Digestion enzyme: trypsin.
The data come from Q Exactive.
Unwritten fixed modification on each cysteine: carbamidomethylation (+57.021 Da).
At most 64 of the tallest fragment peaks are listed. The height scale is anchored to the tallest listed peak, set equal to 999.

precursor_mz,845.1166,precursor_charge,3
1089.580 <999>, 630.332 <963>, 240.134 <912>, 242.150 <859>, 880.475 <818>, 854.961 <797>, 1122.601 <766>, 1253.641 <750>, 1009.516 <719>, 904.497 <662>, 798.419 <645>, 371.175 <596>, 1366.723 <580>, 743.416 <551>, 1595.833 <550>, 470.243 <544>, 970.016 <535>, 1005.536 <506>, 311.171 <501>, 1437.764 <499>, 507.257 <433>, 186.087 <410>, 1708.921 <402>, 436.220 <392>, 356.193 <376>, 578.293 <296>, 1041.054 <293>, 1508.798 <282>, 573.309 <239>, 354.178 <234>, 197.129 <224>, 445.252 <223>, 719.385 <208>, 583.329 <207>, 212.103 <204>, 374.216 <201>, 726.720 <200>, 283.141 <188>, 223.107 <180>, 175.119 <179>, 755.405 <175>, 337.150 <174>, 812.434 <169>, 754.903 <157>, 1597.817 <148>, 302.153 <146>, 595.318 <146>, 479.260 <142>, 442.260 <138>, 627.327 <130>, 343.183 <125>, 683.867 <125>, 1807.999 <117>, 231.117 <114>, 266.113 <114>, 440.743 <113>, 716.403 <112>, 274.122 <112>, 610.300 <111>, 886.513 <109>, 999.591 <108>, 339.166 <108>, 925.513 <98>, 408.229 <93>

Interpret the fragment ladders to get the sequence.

With m/z 845.1166 and charge 3+, the precursor has a neutral mass of 2532.328 Da.

From the C-terminus, the y series, with water plus one proton (19.018) as its origin:
y1 175.119: +156.101 = R
y(n) 374.216: +199.097 = maybe A + Q; order not shown
y(n) 445.252: +71.036 = A
y(n) 573.309: +128.057 = Q
y(n) 630.332: +57.023 = G
y(n) 743.416: +113.084 = L/I
y(n) 880.475: +137.059 = H
y(n) 1009.516: +129.041 = E
y(n) 1122.601: +113.085 = L/I
y(n) 1253.641: +131.040 = M
y(n) 1366.723: +113.082 = L/I
y(n) 1437.764: +71.041 = A
y(n) 1508.798: +71.034 = A
y(n) 1595.833: +87.035 = S
y(n) 1708.921: +113.088 = L/I
y(n) 1807.999: +99.078 = V
Subtracting the last y ion from MH+: 725.34 = residues left unassigned

In the b series, reading runs from the N-terminus and begins at a proton (1.007):
b(n) 242.150: +241.143 = maybe L/I + Q; order not shown
b(n) 356.193: +114.043 = N
b(n) 595.318: +239.125 = residues left unassigned

Joining the ladders at b 595.318 and y 1807.999: 131.03 = M

Result: [241.143 Da]N[239.125 Da]MVLSAALMLEHLGQA[199.097 Da]R, incomplete where a mass is shown. L stands for leucine or isoleucine, which have the same mass.

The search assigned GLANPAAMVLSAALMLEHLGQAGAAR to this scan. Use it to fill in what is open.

241.143: GLA, 241.143 by calculation
239.125: PAA, 239.127 by calculation
199.097: GAA, 199.096 by calculation
Peptide mass: 2532.330 Da (calculated).

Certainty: confident
Peak identities: y1 = 175.119, int. AN = 186.087, int. NP = 212.103, int. MV = 231.117, int. PAA = 240.134, b3 = 242.150, int. AAM = 274.122, int. ANP = 283.141, int. AMV = 302.153, b4-NH3 = 339.166, int. ANPA = 354.178, b4 = 356.193, int. PAAM = 371.175, y4 = 374.216, b5-NH3 = 436.220, y9^2 = 440.743, y5 = 445.252, int. PAAMV = 470.243, b6-NH3 = 507.257, y6 = 573.309, b7-NH3 = 578.293, int. PAAMVL = 583.329, b7 = 595.318, y12^2 = 627.327, y7 = 630.332, y13^2 = 683.867, y14^2 = 719.385, y8 = 743.416, y15^2 = 754.903, y15^2 isotope = 755.405, y16^2 = 798.419, y17^2 = 854.961, y9 = 880.475, y18^2 = 904.497, y19^2 = 970.016, y20^2 = 1005.536, y10 = 1009.516, y21^2 = 1041.054, y22^2 = 1089.580, y11 = 1122.601, y12 = 1253.641, y13 = 1366.723, y14 = 1437.764, y15 = 1508.798, y16 = 1595.833, y17 = 1708.921, y18 = 1807.999